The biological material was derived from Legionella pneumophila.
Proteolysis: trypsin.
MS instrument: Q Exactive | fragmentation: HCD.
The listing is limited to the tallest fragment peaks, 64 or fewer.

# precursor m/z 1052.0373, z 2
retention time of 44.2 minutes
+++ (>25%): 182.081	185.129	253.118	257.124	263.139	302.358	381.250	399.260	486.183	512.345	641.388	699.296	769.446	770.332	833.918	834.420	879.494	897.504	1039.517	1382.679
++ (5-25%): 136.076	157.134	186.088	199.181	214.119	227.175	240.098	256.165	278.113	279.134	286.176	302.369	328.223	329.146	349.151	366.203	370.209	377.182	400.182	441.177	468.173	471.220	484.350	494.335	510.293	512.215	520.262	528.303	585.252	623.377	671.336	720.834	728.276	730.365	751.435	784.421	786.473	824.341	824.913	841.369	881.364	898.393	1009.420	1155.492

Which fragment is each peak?
y1 182.08 | y2 253.12 | y3 366.20 | b2 227.18 | b3 328.22 | b4 399.26 | b5 512.35 | b6 641.39 | b7 769.45 | b8 897.50 | b13 1382.68 | b4-H2O 381.25 | b5-H2O 494.34 | b6-H2O 623.38 | b7-H2O 751.44 | b8-H2O 879.49 | a2 199.18 | a5 484.35 | internal AAL 256.17 | internal NAA 257.12 | internal LTA 286.18 | internal DVN 329.15 | internal NAAL 370.21 | internal ADVN 400.18 | internal PDSAD 486.18 | internal PDSADV 585.25 | immonium Y 136.08

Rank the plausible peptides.
#1 LLTALEQQPDSADVNAALAY: 99%

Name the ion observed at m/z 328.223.
The m/z 328.223 peak is b3, meaning the first 3 residues (LLT), charge 1+.